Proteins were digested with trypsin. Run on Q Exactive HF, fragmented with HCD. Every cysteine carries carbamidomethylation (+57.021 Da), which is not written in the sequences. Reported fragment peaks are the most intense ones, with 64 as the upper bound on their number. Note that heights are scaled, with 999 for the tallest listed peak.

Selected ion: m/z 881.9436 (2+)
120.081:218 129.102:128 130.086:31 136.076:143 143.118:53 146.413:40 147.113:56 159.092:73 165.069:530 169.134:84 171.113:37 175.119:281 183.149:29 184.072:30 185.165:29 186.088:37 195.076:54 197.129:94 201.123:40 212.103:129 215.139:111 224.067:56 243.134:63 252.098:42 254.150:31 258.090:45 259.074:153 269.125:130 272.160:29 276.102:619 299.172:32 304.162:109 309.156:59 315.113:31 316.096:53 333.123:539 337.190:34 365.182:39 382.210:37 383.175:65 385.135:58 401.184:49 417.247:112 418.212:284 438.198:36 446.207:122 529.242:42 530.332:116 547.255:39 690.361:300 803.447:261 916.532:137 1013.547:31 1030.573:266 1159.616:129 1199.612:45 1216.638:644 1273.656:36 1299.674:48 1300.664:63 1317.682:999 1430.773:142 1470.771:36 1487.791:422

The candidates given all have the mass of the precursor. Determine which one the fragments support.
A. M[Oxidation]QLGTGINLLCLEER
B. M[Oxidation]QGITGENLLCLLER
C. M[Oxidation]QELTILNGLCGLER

B, peptide M[Oxidation]QGITGENLLCLLER. Matches (b and y ions) = 9 for A, 17 for B and 5 for C.

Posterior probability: 99%
Peak annotations: 1317.682 = y11, 1216.638 = y10, 276.102 = b2, 333.123 = b3, 1487.791 = y13, 690.361 = y5, 418.212 = a4, 175.119 = y1, 1030.573 = y8, 803.447 = y6, 259.074 = b2-NH3, 1430.773 = y12, 916.532 = y7, 269.125 = b3-CH4SO, 212.103 = b2-CH4SO, 1159.616 = y9, 446.207 = b4, 530.332 = y4, 417.247 = y3, 215.139 = internal IT, 304.162 = y2, 197.129 = internal IT-H2O, 243.134 = internal LE, 1300.664 = y11-NH3, 316.096 = b3-NH3, 143.118 = internal GI-CO, 1299.674 = y11-H2O, 258.090 = b2-H2O, 1199.612 = y10-NH3, 529.242 = b5-H2O, 547.255 = b5, 186.088 = internal QG, 382.210 = b4-CH4SO, 171.113 = internal GI, 1470.771 = y13-NH3, 299.172 = internal QGI, 315.113 = b3-H2O, 254.150 = internal GIT-H2O, 1013.547 = y8-NH3, 272.160 = internal GIT